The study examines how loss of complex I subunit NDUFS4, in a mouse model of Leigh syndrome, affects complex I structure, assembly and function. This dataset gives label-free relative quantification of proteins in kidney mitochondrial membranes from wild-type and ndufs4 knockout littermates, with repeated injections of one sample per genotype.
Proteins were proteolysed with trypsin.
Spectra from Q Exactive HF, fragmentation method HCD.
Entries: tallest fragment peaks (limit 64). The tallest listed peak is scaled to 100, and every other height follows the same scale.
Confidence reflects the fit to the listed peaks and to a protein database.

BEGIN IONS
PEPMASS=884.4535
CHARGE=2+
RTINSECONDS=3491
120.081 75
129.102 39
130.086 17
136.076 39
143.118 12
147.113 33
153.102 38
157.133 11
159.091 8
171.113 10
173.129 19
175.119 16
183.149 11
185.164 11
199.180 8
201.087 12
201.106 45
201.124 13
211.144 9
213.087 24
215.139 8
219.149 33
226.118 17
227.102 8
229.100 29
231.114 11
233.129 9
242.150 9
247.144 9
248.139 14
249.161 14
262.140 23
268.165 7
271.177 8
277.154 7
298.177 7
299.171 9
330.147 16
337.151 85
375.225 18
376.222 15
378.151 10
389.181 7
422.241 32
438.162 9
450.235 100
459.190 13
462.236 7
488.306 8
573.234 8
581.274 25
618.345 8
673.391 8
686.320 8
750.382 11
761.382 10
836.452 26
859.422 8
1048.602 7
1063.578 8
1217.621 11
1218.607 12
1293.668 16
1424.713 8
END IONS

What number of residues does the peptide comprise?
The peptide has 15 residues.

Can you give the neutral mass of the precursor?
The calculation (m/z − 1.00728) × 2 returns 1766.892 Da.

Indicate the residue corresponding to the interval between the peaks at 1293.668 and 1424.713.
The step is 131.045; methionine (M) has residue mass 131.040 and matches it.

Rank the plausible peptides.
FVPMTENIYNAIIDK
Match confidence: 99%

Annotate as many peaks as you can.
120.081 is immonium F; 129.102 is y1-H2O; 130.086 is y1-NH3; 136.076 is immonium Y; 147.113 is y1; 219.149 is a2; 247.144 is b2; 262.140 is y2; 299.171 is int NAI; 330.147 is int PMT; 375.225 is y3; 459.190 is int PMTE; 462.236 is int IYNA; 488.306 is y4; 573.234 is int PMTEN; 673.391 is y6; 686.320 is int PMTENI; 761.382 is y13²⁺; 836.452 is y7; 1063.578 is y9; 1293.668 is y11; 1424.713 is y12

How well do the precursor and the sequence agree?
m/z (calc) = 884.4529; error = +0.6 ppm.